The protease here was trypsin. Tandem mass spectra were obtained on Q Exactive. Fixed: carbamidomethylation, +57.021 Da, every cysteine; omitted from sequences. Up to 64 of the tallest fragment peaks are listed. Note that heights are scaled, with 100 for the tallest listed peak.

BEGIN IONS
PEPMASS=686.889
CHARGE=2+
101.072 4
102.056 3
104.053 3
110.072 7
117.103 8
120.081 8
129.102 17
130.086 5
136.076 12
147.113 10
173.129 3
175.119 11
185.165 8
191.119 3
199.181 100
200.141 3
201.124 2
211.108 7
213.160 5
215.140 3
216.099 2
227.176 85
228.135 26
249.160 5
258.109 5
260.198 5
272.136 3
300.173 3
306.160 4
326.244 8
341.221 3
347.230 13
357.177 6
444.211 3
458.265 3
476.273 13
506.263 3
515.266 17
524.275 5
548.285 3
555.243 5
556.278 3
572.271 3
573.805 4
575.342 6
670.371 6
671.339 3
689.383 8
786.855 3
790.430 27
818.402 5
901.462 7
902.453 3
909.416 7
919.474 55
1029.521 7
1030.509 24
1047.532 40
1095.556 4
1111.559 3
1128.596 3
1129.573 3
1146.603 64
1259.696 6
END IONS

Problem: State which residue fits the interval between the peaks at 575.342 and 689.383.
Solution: Peak-to-peak difference 114.041; matches asparagine (N), residue mass 114.043.

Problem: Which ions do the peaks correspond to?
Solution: [(147.113, "y1"), (260.198, "y2"), (347.230, "y3"), (476.273, "y4"), (575.342, "y5"), (689.383, "y6"), (790.430, "y7"), (919.474, "y8"), (1047.532, "y9"), (524.275, "y9²⁺"), (1146.603, "y10"), (573.805, "y10²⁺"), (1259.696, "y11"), (227.176, "b2"), (326.244, "b3"), (129.102, "y1-H2O"), (130.086, "y1-NH3"), (458.265, "y4-H2O"), (901.462, "y8-H2O"), (902.453, "y8-NH3"), (1029.521, "y9-H2O"), (1030.509, "y9-NH3"), (515.266, "y9-H2O²⁺"), (1128.596, "y10-H2O"), (1129.573, "y10-NH3"), (199.181, "a2"), (173.129, "internal SL-CO"), (185.165, "internal IV-CO"), (200.141, "internal VQ-CO"), (201.124, "internal SL"), (213.160, "internal IV"), (216.099, "internal TN"), (228.135, "internal VQ"), (258.109, "internal QE"), (341.221, "internal IVQ"), (357.177, "internal VQE"), (444.211, "internal ETNV"), (101.072, "Q immonium"), (102.056, "E immonium")]

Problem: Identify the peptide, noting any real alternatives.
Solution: IIVQETNVESLK
Confidence in the match: very high, 99%

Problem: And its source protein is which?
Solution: LD27413p (Dmel\CG8079, Q7K0W0), residues 322 to 333.

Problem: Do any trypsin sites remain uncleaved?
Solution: Missed sites: 0.

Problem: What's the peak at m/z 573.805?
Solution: m/z 573.805 represents y10²⁺, namely the last 10 residues (VQETNVESLK), charge 2+.

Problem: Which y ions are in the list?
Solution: y1, y2, y3, y4, y5, y6, y7, y8, y9, y10 and y11.